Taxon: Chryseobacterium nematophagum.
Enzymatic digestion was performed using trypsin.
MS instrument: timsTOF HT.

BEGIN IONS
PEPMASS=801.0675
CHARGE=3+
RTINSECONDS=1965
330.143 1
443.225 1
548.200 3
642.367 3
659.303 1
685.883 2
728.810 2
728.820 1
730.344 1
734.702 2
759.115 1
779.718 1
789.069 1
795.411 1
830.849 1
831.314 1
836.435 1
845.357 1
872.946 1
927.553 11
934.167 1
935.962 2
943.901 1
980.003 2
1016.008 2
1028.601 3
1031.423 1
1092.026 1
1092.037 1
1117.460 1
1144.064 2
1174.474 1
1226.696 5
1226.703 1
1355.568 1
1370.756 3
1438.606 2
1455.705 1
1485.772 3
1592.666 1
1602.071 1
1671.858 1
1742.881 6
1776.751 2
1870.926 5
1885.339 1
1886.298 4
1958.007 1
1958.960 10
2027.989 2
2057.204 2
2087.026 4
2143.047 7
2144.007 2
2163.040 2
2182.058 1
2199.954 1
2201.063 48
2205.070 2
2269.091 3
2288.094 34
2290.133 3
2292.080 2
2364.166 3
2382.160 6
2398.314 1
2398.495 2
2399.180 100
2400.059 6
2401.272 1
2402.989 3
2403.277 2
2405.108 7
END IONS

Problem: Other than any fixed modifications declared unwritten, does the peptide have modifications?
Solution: Yes, the peptide has deamidation on Q8.

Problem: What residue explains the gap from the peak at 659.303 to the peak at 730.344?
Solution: Here the gap is 71.041, a match for alanine (A) with its residue mass of 71.037.

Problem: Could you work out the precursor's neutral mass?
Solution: It comes to 2400.181 Da, via (m/z − 1.00728) × 3.

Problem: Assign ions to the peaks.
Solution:
927.553 → y8
1028.601 → y9
1226.696 → y11
642.367 → y12 2+
1370.756 → y13
685.883 → y13 2+
1485.772 → y14
1671.858 → y16
836.435 → y16 2+
1742.881 → y17
1958.960 → y19
2087.026 → y21
2201.063 → y23
2288.094 → y24
443.225 → b6
659.303 → b8
730.344 → b9
845.357 → b10
1031.423 → b12
1092.026 → y23-H2O 2+
1355.568 → b16-H2O

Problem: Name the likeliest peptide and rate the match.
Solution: ISGGGASQ[Deamidated]ADADSGPTTPEIEALKK
Posterior probability: 0.90